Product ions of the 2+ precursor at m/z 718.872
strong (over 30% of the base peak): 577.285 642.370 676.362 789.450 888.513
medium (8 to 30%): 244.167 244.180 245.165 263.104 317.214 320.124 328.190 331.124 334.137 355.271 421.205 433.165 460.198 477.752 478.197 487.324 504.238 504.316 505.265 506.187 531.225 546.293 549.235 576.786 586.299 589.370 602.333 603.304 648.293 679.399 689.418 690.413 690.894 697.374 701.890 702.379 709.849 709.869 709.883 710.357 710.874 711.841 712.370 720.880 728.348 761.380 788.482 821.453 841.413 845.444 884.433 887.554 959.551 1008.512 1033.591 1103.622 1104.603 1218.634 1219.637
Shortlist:
* AFDGSAVIGDFLPK - firm, 99%
Elemental formula: C67H101N15O20 | Matched intensity: 43% | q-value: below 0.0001 | Precursor neutral mass: 1435.729 Da | Order not fixed by the main ion series: A1-F2, G4-S5, G9-D10, F11-L12, P13-K14
Fragment ions:
244.167  y2
504.316  y4
676.362  y6
789.450  y7
888.513  y8
959.551  y9
1103.622  y11
1218.634  y12
334.137  b3
478.197  b5
549.235  b6
648.293  b7
761.380  b8
531.225  b6-H2O
709.869  p-H2O 2+
710.357  p-NH3 2+
320.124  internal-FDG
331.124  internal-DGSA
1219.637  y12 M+1

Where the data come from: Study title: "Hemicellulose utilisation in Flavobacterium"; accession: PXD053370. The sample is from Flavobacterium sp. F52. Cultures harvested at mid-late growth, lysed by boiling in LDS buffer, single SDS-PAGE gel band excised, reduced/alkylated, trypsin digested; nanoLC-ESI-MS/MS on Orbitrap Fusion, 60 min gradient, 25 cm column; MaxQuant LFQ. Recorded for this sample: strain: DSM2064 (UW101); material: whole cells; medium: minimal A medium with xyloglucan. Protease used: trypsin. The mass spectrometer was Orbitrap Fusion.